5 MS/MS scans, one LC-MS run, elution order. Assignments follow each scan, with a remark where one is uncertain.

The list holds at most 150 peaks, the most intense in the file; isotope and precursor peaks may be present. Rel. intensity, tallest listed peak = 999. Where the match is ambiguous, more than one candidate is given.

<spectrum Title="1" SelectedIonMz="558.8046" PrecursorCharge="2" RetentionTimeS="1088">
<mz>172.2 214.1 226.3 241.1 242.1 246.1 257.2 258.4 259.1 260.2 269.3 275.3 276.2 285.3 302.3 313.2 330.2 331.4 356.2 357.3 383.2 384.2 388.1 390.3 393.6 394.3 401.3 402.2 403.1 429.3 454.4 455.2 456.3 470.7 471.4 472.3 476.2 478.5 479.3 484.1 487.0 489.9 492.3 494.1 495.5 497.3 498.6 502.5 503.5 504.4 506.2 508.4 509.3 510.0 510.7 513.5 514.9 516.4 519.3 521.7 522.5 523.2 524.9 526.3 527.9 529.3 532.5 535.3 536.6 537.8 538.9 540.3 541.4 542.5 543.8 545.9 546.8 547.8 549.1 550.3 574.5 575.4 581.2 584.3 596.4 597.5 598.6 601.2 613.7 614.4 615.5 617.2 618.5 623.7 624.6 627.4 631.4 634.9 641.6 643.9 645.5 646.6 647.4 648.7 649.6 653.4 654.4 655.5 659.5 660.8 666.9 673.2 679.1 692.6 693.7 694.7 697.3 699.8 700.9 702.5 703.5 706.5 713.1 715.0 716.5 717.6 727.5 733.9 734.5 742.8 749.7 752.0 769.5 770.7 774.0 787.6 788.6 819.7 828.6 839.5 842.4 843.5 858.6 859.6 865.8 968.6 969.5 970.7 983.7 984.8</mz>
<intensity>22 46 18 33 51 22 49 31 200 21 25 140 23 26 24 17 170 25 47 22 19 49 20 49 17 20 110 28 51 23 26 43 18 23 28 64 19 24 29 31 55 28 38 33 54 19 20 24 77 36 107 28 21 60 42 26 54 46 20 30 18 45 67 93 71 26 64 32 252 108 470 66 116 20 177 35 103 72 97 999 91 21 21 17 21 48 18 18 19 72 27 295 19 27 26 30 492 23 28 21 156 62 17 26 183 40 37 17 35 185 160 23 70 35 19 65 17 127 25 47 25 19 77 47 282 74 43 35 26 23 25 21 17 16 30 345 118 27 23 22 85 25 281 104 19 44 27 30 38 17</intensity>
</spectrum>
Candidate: (cam)-SNAAAAALDKK
Est. probability: 55%
Lower-ranked matches: none of these, probability 45%
Peak labels: 241.1 [b(2)-H2O]; 259.1 [b(2)]; 275.3 [y(2)]; 302.3 [a(3)]; 330.2 [b(3)]; 384.2 [b(4)-NH3]; 390.3 [y(3)]; 401.3 [b(4)]; 402.2 [b(4) iso1]; 455.2 [b(5)-NH3]; 456.3 [b(5)-NH3 iso1]; 472.3 [b(5)]; 503.5 [y(4)]; 526.3 [b(6)-NH3]; 574.5 [y(5)]; 575.4 [y(5) iso1]; 596.4 [b(7)-H2O]; 614.4 [b(7)]; 615.5 [b(7) iso1]; 645.5 [y(6)]; 646.6 [y(6) iso1]; 716.5 [y(7)]; 717.6 [y(7) iso1]; 727.5 [b(8)]; 787.6 [y(8)]; 788.6 [y(8) iso1]; 842.4 [b(9)]; 843.5 [b(9) iso1]; 858.6 [y(9)]; 859.6 [y(9) iso1]; 970.7 [b(10)]

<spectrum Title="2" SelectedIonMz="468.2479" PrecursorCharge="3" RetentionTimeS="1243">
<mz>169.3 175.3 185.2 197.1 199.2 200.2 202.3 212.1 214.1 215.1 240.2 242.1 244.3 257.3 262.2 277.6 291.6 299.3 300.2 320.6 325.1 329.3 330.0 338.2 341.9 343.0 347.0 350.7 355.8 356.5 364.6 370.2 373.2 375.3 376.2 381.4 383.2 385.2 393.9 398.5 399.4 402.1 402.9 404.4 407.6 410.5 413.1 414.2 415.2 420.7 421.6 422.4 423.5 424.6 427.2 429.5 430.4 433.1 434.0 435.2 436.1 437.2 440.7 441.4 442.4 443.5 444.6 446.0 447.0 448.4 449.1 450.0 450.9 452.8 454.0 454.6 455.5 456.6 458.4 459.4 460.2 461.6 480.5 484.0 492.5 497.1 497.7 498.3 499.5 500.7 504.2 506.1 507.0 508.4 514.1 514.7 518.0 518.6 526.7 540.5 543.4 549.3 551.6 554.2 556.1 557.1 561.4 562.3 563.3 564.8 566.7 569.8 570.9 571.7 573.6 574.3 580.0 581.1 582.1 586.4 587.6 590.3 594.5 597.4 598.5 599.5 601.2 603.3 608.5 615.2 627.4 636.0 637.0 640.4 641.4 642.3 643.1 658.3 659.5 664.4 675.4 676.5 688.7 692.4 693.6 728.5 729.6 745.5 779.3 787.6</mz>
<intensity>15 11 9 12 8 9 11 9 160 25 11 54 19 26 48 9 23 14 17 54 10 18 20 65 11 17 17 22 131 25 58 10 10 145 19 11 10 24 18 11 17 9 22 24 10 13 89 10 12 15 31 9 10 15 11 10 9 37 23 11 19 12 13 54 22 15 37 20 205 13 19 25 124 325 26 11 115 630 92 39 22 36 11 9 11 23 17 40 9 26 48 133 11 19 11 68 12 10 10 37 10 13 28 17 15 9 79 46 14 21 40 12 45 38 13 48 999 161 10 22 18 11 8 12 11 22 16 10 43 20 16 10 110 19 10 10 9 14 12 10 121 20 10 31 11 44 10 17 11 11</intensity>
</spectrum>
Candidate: AK(cam)LQTENGELSR
Est. probability: 35%
Lower-ranked matches: (cam)-AKLQTENGELSR, probability 35%; none of these, probability 30%
These differ only in where the modification sits.
Peak labels (first sequence): 257.3 [b(2)]; 262.2 [y(2)]; 338.2 [y(6)++]; 355.8 [b(6)-H2O++]; 375.3 [y(3)]; 376.2 [y(3) iso1]; 413.1 [b(7)-H2O++ or b(7)-NH3++]; 452.8 [y(8)++]; 498.3 [b(4)]; 499.5 [b(4) iso1]; 504.2 [y(4)]; 514.7 [b(9)++]; 599.5 [b(5)]; 675.4 [y(6)]; 676.5 [y(6) iso1]; 728.5 [b(6)]; 729.6 [b(6) iso1]

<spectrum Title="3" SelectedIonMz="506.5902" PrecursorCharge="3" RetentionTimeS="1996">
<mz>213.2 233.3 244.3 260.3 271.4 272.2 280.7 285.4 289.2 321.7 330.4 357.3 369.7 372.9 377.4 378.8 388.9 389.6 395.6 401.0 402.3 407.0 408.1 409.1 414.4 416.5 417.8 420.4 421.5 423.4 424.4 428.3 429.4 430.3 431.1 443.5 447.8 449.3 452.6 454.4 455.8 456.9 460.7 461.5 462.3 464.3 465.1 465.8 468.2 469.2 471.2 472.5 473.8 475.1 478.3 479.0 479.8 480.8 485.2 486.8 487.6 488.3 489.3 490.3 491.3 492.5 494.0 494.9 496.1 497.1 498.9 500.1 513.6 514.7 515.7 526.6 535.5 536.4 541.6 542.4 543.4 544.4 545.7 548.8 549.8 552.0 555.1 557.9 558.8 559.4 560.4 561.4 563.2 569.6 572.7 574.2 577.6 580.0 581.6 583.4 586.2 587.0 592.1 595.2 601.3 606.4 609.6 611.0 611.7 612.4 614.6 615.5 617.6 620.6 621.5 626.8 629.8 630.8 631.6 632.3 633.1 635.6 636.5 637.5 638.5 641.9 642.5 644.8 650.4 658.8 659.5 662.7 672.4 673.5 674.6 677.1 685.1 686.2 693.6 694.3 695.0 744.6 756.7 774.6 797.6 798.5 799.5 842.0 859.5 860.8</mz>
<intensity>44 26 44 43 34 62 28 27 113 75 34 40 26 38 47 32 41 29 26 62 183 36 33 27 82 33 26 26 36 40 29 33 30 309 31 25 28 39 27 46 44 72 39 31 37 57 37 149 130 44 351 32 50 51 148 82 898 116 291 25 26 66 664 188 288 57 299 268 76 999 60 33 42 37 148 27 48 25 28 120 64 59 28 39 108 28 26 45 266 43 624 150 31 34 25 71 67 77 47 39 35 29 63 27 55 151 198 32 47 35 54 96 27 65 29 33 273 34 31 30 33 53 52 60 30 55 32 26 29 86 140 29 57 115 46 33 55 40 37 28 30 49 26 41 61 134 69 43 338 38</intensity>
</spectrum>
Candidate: KATDAE(cam)ADVASLNR
Est. probability: 40%
Lower-ranked matches: K(cam)ATDAEADVASLNR, probability 10%; KATD(cam)AEADVASLNR, probability 10%; (cam)-KATDAEADVASLNR, probability 5%; none of these, probability 35%
These differ only in where the modification sits.
Peak labels (first sequence): 289.2 [y(2)]; 402.3 [y(3)]; 414.4 [y(8)-H2O++]; 430.3 [b(8)++]; 479.8 [b(9)++]; 489.3 [y(4)]; 490.3 [y(4) iso1]; 542.4 [y(5)-H2O]; 549.8 [b(11)-H2O++]; 558.8 [b(11)++]; 560.4 [y(5)]; 561.4 [y(5) iso1]; 606.4 [b(12)-H2O++]; 609.6 [y(11)++]; 615.5 [b(12)++]; 659.5 [y(6)]; 673.5 [b(6)]; 674.6 [b(6) iso1]; 859.5 [b(8)]

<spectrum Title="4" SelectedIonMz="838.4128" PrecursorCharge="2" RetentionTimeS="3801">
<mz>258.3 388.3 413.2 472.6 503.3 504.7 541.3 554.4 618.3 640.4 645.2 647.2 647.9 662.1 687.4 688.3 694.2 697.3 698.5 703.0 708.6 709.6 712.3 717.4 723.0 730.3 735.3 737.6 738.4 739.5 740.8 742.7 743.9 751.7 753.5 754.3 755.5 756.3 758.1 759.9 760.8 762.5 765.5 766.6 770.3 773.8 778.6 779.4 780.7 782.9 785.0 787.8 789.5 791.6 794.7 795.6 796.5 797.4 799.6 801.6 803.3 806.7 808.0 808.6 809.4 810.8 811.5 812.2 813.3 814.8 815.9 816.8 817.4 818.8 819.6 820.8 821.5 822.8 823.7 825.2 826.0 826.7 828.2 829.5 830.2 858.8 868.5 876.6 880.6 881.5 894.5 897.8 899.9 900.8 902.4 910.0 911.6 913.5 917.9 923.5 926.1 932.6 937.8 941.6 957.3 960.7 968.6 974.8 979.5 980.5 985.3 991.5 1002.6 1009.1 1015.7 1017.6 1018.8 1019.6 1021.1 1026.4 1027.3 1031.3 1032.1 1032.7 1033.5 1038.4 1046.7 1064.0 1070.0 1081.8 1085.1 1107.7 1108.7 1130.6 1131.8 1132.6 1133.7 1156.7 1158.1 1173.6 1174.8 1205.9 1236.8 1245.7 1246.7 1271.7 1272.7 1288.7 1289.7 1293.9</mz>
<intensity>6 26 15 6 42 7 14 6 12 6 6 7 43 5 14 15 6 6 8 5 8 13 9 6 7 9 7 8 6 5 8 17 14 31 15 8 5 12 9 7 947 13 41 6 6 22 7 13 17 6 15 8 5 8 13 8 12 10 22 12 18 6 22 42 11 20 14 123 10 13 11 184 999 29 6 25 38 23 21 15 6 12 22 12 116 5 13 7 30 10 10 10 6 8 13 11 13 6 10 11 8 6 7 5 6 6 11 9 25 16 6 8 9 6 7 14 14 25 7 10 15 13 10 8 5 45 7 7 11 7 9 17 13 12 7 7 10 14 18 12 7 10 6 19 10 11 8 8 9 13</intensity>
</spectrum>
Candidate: no reliable match

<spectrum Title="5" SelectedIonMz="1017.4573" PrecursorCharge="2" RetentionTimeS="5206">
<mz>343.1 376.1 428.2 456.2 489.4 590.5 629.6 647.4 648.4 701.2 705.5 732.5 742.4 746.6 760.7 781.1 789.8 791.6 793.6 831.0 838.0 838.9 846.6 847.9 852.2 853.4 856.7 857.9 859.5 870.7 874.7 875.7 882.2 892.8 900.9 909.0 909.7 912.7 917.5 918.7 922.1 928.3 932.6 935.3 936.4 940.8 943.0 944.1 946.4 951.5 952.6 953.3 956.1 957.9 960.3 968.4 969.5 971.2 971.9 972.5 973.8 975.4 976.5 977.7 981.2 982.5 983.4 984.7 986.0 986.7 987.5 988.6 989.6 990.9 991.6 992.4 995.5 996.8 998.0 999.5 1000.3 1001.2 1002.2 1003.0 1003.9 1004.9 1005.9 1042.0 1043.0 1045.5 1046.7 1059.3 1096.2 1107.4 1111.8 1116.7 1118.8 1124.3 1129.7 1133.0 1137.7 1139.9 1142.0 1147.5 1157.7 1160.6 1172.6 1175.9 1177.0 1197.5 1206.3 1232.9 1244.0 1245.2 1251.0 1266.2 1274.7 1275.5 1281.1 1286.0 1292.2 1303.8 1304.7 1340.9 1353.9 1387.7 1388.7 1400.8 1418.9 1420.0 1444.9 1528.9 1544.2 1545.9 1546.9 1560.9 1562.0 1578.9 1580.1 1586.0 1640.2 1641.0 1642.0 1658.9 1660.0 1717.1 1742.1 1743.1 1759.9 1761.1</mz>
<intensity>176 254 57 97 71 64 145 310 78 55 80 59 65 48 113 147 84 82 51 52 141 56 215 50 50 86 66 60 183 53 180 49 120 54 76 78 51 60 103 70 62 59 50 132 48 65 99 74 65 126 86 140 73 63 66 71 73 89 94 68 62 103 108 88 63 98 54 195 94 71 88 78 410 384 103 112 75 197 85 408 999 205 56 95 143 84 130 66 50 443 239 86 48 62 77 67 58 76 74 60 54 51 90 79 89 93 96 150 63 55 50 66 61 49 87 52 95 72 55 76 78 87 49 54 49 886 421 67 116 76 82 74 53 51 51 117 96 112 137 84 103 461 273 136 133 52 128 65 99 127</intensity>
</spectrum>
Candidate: C(pyrocam)QAIC(cam)DQWDNLGTLTQK
Est. probability: 70%
Lower-ranked matches: none of these, probability 30%
Peak labels: 343.1 [b(3)]; 376.1 [y(3)]; 456.2 [b(4)]; 489.4 [y(4)]; 590.5 [y(5)]; 647.4 [y(6)]; 648.4 [y(6) iso1]; 760.7 [y(7)]; 846.6 [y(14)++]; 856.7 [y(8)-H2O]; 859.5 [b(7)]; 874.7 [y(8)]; 875.7 [y(8) iso1]; 882.2 [y(15)++]; 972.5 [y(9)-NH3]; 989.6 [y(9)]; 1045.5 [b(8)]; 1046.7 [b(8) iso1]; 1157.7 [y(10)-H2O]; 1160.6 [b(9)]; 1175.9 [y(10)]; 1177.0 [y(10) iso1]; 1274.7 [b(10)]; 1275.5 [b(10) iso1]; 1303.8 [y(11)]; 1304.7 [y(11) iso1]; 1387.7 [b(11)]; 1388.7 [b(11) iso1]; 1400.8 [y(12)-H2O]; 1418.9 [y(12)]; 1420.0 [y(12) iso1]; 1545.9 [b(13)]; 1546.9 [b(13) iso1]; 1578.9 [y(13)]; 1658.9 [b(14)]; 1660.0 [b(14) iso1]; 1759.9 [b(15)]

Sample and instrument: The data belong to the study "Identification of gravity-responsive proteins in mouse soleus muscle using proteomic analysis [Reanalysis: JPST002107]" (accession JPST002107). The sample analysed here came from Mus musculus. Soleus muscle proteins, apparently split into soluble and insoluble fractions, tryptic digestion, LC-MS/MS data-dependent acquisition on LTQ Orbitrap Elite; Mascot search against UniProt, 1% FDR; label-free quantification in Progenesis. Peptides were produced with trypsin as the protease. Instrument for these spectra: LTQ Orbitrap Elite. Low-resolution MS/MS; allow 0.5 m/z on fragment masses.